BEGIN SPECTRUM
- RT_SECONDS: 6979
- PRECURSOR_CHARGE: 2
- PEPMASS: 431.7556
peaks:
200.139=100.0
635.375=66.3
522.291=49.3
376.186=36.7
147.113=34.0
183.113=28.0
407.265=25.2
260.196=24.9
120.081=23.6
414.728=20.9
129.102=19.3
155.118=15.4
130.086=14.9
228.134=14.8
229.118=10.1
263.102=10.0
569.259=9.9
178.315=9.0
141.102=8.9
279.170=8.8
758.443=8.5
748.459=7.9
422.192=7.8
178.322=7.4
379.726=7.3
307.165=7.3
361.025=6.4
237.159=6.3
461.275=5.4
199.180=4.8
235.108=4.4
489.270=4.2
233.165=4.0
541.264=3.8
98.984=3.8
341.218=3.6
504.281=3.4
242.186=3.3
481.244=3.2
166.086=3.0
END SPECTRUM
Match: NLLDFLK - 75%; or NILDFLK - 25%
I/L variants: identical fragment masses.
Fragment assignments (best match):
ion	m/z
immonium F	120.081
y1-H2O	129.102
y1-NH3	130.086
y1	147.113
a2	200.139
b2	228.134
internal-LD	229.118
internal-DF-CO	235.108
y2-H2O	242.186
y2	260.196
internal-DF	263.102
b3	341.218
internal-LDF	376.186
y3	407.265
internal-LLDF	489.270
y4-H2O	504.281
y4	522.291
y5	635.375
y6	748.459

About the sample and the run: Sample details: organism: Homo sapiens; method: Orbitrap Fusion Lumos, trypsin digest, EThcD. Protease used: trypsin. The fragments were produced by HCD.